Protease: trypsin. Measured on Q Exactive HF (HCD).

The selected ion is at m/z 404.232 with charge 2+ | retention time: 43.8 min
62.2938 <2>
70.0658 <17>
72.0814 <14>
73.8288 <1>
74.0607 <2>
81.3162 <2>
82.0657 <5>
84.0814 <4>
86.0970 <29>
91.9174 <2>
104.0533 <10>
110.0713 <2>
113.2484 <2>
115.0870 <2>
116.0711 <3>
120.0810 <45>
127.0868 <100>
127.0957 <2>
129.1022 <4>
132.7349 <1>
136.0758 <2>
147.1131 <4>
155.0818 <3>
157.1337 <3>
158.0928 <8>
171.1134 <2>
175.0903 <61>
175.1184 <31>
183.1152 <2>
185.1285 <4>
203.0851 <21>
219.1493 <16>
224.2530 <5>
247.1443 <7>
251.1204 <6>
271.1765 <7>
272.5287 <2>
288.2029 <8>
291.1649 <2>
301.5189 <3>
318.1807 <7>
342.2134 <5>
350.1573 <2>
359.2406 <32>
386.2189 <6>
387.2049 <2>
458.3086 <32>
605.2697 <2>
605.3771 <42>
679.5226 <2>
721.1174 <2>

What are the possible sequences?
AMFVALR - confident

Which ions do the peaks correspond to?
72.0814 [V immonium], 86.0970 [L/I immonium], 104.0533 [M immonium], 120.0810 [F immonium], 157.1337 [internal-AL-CO], 158.0928 [y1-NH3], 171.1134 [internal-VA], 175.0903 [a2], 175.1184 [y1], 185.1285 [internal-AL], 203.0851 [b2], 219.1493 [internal-FV-CO], 247.1443 [internal-FV], 271.1765 [y2-NH3], 288.2029 [y2], 318.1807 [internal-FVA], 342.2134 [y3-NH3], 350.1573 [b3], 359.2406 [y3], 458.3086 [y4], 605.3771 [y5]

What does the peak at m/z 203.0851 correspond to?
That's b2 at m/z 203.0851, in other words the first 2 residues (AM), charge 1+.

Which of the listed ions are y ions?
y1, y2, y3, y4 and y5.